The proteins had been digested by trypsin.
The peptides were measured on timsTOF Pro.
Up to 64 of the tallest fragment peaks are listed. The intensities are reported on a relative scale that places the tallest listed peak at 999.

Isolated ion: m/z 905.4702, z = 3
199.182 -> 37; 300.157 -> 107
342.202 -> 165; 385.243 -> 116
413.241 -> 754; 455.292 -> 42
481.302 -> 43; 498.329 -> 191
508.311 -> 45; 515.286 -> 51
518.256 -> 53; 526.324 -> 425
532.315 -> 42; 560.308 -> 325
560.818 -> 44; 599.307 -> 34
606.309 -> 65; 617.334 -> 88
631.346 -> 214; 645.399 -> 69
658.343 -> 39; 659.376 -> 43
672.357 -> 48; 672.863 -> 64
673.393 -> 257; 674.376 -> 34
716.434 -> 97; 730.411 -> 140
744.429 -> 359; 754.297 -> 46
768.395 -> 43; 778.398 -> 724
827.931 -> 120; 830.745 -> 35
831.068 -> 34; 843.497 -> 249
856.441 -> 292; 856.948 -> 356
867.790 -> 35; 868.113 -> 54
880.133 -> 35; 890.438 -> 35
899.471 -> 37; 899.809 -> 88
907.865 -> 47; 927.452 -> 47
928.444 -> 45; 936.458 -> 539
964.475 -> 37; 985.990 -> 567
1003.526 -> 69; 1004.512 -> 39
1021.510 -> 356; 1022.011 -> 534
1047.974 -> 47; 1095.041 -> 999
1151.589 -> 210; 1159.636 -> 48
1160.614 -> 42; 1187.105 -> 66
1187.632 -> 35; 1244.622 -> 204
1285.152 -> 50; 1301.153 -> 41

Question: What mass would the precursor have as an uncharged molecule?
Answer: Multiplying (m/z − 1.00728) by 3 gives a neutral mass of 2713.389 Da.

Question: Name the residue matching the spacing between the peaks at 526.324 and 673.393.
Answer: Measured gap 147.069 versus residue mass 147.068: a match to phenylalanine (F).

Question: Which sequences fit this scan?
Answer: LLDAIFAVC[+57.0215]GVPDSHFRPISSAVDK (almost certain)

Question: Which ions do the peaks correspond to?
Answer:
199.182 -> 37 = a2; 300.157 -> 107 = int(LDA)
342.202 -> 165 = b3; 385.243 -> 116 = a4
413.241 -> 754 = b4; 455.292 -> 42 = ?
481.302 -> 43 = ?; 498.329 -> 191 = a5
508.311 -> 45 = b5-H2O; 515.286 -> 51 = ?
518.256 -> 53 = ?; 526.324 -> 425 = b5
532.315 -> 42 = ?; 560.308 -> 325 = y10^2+
560.818 -> 44 = ?; 599.307 -> 34 = ?
606.309 -> 65 = y6; 617.334 -> 88 = ?
631.346 -> 214 = ?; 645.399 -> 69 = a6
658.343 -> 39 = ?; 659.376 -> 43 = ?
672.357 -> 48 = y12^2+; 672.863 -> 64 = y12^2+ isotope
673.393 -> 257 = b6; 674.376 -> 34 = ?
716.434 -> 97 = a7; 730.411 -> 140 = ?
744.429 -> 359 = b7; 754.297 -> 46 = ?
768.395 -> 43 = ?; 778.398 -> 724 = y14^2+
827.931 -> 120 = y15^2+; 830.745 -> 35 = ?
831.068 -> 34 = ?; 843.497 -> 249 = b8
856.441 -> 292 = y16^2+; 856.948 -> 356 = y16^2+ isotope
867.790 -> 35 = ?; 868.113 -> 54 = ?
880.133 -> 35 = ?; 890.438 -> 35 = ?
899.471 -> 37 = p-H2O^3+; 899.809 -> 88 = p-H2O^3+ isotope
907.865 -> 47 = ?; 927.452 -> 47 = y17-H2O^2+
928.444 -> 45 = ?; 936.458 -> 539 = y17^2+
964.475 -> 37 = ?; 985.990 -> 567 = y18^2+
1003.526 -> 69 = b9; 1004.512 -> 39 = ?
1021.510 -> 356 = y19^2+; 1022.011 -> 534 = y19^2+ isotope
1047.974 -> 47 = ?; 1095.041 -> 999 = y20^2+
1151.589 -> 210 = y21^2+; 1159.636 -> 48 = ?
1160.614 -> 42 = ?; 1187.105 -> 66 = y22^2+
1187.632 -> 35 = ?; 1244.622 -> 204 = y23^2+
1285.152 -> 50 = ?; 1301.153 -> 41 = y24^2+

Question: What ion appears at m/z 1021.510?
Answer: The identity of the m/z 1021.510 peak is y19^2+: the last 19 residues (AVCGVPDSHFRPISSAVDK), charge 2+.